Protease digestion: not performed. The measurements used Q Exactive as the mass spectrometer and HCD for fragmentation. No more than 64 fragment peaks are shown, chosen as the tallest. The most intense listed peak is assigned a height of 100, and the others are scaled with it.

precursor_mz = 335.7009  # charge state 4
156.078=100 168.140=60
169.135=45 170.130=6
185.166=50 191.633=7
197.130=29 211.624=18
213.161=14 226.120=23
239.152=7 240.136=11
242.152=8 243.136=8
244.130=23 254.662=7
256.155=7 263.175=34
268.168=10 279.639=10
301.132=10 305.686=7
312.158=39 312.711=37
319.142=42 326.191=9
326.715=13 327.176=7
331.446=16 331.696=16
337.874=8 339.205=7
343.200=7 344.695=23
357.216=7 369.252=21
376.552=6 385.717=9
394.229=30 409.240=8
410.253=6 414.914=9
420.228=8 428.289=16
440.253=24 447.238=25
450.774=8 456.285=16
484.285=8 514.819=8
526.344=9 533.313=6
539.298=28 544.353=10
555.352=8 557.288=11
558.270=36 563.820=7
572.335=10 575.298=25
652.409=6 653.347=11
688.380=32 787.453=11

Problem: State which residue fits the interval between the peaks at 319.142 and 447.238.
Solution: The two peaks differ by 128.096; this matches lysine (K), residue mass 128.095.

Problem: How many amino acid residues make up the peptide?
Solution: Number of residues: 11.

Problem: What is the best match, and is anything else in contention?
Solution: PVDKIVLQKYH, 99%

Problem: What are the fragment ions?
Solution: 156.08 y_1, 169.14 a_2, 185.17 int. IV-CO, 197.13 b_2, 211.62 b_4-H2O(2+), 213.16 int. IV, 242.15 int. LQ, 244.13 int. DK, 268.17 b_5-H2O(2+), 279.64 y_4-NH3(2+), 301.13 y_2-H2O, 312.16 b_3, 319.14 y_2, 331.45 parent-NH3(4+), 331.70 parent-NH3(4+) iso1, 343.20 int. VDK, 344.70 y_5(2+), 357.22 int. DKI, 385.72 y_6-NH3(2+), 394.23 y_6(2+), 414.91 y_10(3+), 420.23 int. QKY, 440.25 b_4, 447.24 y_3, 450.77 y_7(2+), 456.29 int. VDKI, 514.82 y_8(2+), 533.31 int. LQKY, 557.29 y_4-H2O, 558.27 y_4-NH3, 563.82 y_9-NH3(2+), 572.34 y_9(2+), 575.30 y_4, 652.41 b_6, 688.38 y_5, 787.45 y_6